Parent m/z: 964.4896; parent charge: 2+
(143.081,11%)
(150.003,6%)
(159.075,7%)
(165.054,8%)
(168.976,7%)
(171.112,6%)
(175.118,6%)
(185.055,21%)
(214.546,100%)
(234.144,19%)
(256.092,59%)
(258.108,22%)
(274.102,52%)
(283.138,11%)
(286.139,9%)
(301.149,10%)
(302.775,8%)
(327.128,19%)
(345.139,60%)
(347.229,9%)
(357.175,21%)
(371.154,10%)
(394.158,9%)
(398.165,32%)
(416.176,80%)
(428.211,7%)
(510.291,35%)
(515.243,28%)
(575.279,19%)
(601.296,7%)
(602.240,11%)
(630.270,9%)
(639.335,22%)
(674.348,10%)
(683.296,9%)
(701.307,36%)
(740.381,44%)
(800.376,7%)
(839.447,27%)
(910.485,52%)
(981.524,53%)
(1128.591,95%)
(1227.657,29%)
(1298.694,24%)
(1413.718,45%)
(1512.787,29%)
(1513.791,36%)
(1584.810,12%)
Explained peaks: 234.144 -> y2, 347.229 -> y3, 510.291 -> y4, 639.335 -> y5, 740.381 -> y6, 839.447 -> y7, 910.485 -> y8, 981.524 -> y9, 1128.591 -> y10, 1227.657 -> y11, 1298.694 -> y12, 1413.718 -> y13, 1512.787 -> y14, 274.102 -> b3, 345.139 -> b4, 416.176 -> b5, 515.243 -> b6, 630.270 -> b7, 701.307 -> b8, 800.376 -> b9, 185.055 -> b2-H2O, 256.092 -> b3-H2O, 327.128 -> b4-H2O, 398.165 -> b5-H2O, 683.296 -> b8-H2O, 143.081 -> AA internal, 159.075 -> SA internal, 171.112 -> AV internal, 286.139 -> AVD internal, 301.149 -> SAAA internal, 357.175 -> AAVD internal, 394.158 -> TEY internal, 1513.791 -> y14 iso1
Peptide: DSAAAVDAVFAAVTEYLSK - 99%
PTMs: none | Monoisotopic mass: 1926.9575 Da | Precursor error: +3.7 ppm | Intensity explained: 81% | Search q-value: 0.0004 | Observed mass: 1926.965 Da

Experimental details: For digestion, trypsin was used. Acquisition instrument: Q Exactive.